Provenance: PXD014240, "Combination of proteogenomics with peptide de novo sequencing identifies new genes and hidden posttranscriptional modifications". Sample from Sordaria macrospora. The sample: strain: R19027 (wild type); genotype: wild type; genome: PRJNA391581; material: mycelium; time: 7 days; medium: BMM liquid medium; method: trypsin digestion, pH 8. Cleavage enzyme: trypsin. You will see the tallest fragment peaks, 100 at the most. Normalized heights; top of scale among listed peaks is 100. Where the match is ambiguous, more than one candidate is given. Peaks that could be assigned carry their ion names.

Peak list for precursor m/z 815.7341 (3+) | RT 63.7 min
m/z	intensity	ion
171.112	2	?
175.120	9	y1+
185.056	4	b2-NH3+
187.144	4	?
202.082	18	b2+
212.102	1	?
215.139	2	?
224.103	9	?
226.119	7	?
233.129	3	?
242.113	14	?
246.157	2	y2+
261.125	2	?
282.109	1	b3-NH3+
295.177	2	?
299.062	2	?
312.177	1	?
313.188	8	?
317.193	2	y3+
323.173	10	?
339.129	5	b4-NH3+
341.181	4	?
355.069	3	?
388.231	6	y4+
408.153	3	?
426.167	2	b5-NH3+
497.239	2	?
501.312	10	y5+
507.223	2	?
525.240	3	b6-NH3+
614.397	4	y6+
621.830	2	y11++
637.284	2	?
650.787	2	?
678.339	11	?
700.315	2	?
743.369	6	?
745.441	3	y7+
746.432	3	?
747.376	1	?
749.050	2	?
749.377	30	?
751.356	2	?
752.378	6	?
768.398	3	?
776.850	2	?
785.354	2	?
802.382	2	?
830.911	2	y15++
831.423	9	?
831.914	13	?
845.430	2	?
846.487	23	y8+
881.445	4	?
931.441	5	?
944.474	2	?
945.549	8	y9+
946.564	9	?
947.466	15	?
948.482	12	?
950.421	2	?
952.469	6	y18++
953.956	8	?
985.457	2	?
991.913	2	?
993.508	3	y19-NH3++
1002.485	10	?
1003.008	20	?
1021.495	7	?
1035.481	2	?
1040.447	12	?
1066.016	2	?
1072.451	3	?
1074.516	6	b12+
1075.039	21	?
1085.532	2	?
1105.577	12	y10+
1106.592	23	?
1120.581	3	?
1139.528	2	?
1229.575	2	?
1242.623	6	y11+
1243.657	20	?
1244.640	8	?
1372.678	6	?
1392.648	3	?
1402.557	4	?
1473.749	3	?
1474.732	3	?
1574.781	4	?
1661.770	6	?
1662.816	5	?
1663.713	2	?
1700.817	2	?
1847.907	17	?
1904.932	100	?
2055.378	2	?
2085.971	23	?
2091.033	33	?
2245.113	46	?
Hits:
1. SNPGSVGSVSTTEHC(cam)VTMILAAAR	99%
Calculated monoisotopic mass: 2444.1788 Da | Cleavages seen: 15 of 23 | From protein: D-3-phosphoglycerate dehydrogenase (SMACR_01573, A0A8S9A2F5) | Protein positions: 138-161 | Protein's organism: Sordaria macrospora | Residues whose order the peaks leave open: S1-N2, P3-V6, G7-V9, S10-T12